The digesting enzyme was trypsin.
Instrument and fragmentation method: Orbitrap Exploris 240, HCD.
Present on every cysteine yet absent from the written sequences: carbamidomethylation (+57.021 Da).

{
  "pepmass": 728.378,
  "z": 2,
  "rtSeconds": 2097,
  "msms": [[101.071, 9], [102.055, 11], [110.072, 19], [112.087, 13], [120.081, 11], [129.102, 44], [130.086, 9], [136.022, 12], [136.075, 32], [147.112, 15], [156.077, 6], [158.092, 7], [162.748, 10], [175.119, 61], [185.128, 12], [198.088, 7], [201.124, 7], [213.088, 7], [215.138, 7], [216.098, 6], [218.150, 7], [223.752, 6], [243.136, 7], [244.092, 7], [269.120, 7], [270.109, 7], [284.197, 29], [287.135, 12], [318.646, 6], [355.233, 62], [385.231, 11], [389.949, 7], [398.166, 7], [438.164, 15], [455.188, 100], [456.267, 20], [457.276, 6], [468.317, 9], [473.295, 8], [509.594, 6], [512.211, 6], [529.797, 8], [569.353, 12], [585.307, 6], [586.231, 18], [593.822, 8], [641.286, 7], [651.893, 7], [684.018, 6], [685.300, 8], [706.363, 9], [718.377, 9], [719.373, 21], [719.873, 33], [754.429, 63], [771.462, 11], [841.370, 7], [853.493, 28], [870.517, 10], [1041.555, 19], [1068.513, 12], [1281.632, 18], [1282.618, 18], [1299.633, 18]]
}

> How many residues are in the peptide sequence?
Number of residues: 14.

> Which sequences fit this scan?
(-17.03)-QASQGMVGQLAARR (99%)

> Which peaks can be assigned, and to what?
mz,ion
101.07,imm(Q)
112.09,imm(R-17)
158.09,y1-17
175.12,y1
185.13,internal-LA
198.09,internal-SQ-18
216.10,internal-SQ
270.11,b3
287.14,internal-ASQ
385.23,y3-17
398.17,b4
438.16,b5-17
455.19,b5
456.27,y4-17
473.30,y4
529.80,y10^2
569.35,y5-17
585.31,y11-17^2
586.23,b6
593.82,y11^2
685.30,b7
719.37,parent-18^2
719.87,parent-17^2
754.43,y7-17
771.46,y7
853.49,y8-17
870.52,y8
1041.56,y10-17
1281.63,b13

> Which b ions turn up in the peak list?
b3, b4, b5, b6, b7 and b13.